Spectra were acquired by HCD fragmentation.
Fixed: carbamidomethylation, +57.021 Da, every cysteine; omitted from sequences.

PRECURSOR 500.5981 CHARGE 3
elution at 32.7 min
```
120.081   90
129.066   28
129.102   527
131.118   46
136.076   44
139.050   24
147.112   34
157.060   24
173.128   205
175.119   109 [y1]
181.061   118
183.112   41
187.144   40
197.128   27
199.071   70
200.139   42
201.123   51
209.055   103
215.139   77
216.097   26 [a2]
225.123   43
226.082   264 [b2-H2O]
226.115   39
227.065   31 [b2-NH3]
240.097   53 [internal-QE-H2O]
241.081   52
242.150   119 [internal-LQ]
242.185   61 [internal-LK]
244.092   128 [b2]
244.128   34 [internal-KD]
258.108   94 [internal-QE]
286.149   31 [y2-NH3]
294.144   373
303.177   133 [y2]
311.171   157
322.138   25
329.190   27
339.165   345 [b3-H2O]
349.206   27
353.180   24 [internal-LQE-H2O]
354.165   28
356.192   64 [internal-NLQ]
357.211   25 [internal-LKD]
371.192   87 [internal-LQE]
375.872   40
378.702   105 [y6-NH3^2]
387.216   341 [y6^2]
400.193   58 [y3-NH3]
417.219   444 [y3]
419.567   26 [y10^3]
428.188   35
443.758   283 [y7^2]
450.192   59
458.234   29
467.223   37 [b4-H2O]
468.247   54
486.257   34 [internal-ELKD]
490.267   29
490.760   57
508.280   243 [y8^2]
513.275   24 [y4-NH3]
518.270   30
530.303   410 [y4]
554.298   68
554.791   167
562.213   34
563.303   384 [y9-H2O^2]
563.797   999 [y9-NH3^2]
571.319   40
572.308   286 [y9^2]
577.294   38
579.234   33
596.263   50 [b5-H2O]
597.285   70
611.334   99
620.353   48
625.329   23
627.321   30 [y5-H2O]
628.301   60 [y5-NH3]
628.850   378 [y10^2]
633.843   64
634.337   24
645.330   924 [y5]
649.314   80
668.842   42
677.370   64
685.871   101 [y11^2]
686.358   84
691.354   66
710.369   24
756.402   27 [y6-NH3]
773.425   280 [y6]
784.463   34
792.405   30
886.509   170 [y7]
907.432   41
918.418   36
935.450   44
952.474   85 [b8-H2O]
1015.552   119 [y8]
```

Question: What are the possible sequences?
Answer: ENLQELKDLNQR
Confidence: 0.99